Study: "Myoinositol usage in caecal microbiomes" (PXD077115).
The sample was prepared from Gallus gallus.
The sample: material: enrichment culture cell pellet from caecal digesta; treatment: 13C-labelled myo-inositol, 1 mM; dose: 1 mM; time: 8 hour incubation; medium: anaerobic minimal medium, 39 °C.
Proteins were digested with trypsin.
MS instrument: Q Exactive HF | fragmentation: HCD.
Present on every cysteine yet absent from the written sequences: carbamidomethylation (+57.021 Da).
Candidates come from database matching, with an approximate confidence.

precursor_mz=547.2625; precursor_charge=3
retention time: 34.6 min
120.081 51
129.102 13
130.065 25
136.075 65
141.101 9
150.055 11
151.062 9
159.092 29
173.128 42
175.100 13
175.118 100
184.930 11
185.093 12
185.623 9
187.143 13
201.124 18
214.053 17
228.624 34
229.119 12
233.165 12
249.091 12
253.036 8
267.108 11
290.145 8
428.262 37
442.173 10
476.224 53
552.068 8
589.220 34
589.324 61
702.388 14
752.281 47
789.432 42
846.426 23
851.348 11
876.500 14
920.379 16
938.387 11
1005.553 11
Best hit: SDRDDYVSIIWDR
Conf.: secure
Alternatives: nothing close
Modified residues: none | Molecular formula: C71H106N20O25 | Theoretical neutral mass: 1638.7638 Da | Precursor mass error: +1.1 ppm | Matched intensity: 48% | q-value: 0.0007 | Protein match: Metalloendopeptidase (MEP1B, A0A8V0XBQ7) | Measured neutral mass: 1638.766 Da | Order not fixed by the main ion series: S1-D5
Peak annotations: 136.075 = imm Y; 159.092 = imm W; 173.128 = SI-CO internal; 175.118 = y1+; 201.124 = SI internal; 290.145 = y2+; 476.224 = y3+; 589.220 = b5+; 702.388 = y5+; 752.281 = b6+; 851.348 = b7+; 920.379 = b8-H2O+; 938.387 = b8+